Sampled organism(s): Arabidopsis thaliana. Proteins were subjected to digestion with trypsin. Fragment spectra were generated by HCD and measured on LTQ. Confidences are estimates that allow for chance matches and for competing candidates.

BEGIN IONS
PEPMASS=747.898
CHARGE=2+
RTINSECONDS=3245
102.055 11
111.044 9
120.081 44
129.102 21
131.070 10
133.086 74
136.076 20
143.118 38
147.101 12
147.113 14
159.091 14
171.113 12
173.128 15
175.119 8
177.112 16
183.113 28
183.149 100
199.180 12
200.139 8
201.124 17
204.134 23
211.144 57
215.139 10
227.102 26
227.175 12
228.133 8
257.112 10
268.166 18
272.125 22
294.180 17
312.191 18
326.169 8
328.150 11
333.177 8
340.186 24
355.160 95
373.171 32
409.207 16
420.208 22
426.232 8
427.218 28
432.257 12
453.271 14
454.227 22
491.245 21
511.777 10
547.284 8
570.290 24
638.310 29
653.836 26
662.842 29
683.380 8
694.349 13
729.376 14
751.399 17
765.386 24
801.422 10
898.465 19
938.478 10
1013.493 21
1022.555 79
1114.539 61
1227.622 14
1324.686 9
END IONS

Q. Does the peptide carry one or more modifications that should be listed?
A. None to report.

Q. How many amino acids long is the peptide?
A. 14 residues.

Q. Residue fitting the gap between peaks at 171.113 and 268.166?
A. The gap is 97.053, which matches proline (P), residue mass 97.053.

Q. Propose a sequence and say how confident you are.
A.
1. GLPLTDFLFASEGK - 0.99

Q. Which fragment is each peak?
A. y(10) = 1114.539, imm(F) = 120.081, a(2) = 143.118, y(12)^2 = 662.842, y(6) = 638.310, internal PLTD = 427.218, y(12)-18^2 = 653.836, y(2) = 204.134, y(4) = 420.208, y(5) = 491.245, y(9) = 1013.493, y(1)-18 = 129.102, y(8) = 898.465, b(3) = 268.166, internal PLT = 312.191, y(7) = 751.399, internal PLT-18 = 294.180, y(1) = 147.113, y(11) = 1227.622, b(2) = 171.113, imm(E) = 102.055, y(12) = 1324.686, y(3) = 333.177

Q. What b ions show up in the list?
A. b2 and b3.